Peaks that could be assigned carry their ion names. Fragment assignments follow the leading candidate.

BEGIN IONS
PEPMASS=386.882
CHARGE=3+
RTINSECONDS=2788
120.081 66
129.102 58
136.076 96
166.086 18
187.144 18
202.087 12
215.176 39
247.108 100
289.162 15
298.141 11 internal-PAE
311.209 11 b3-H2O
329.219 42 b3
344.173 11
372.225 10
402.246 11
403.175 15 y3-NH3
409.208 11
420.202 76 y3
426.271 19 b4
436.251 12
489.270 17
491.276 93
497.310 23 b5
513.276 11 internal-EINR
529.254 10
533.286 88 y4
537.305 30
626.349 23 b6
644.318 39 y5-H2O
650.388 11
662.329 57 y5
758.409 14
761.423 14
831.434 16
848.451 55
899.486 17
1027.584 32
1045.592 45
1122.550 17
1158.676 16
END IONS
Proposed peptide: KSLPAEINRM (prob. 0.99)
Formula: C49H87N15O15S
Explained intensity: 32%
Bonds covered: 5 of 9
From protein: Leucine-rich repeat-containing protein 40 (LRRC40, Q9H9A6)
Protein positions: 210-219
Taxon: Homo sapiens
Observed mass: 1157.624 Da
Stretches of unproven order: K1-L3, N8-M10

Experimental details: This sample is of Homo sapiens origin. Recorded for this sample: material: primary tumor tissue (colon); clinical group: colorectal adenocarcinoma; extract: HLA class I peptides (W6/32 immunoprecipitation). Sample preparation did not include digestion with a protease. The instrument used was Orbitrap Ascend.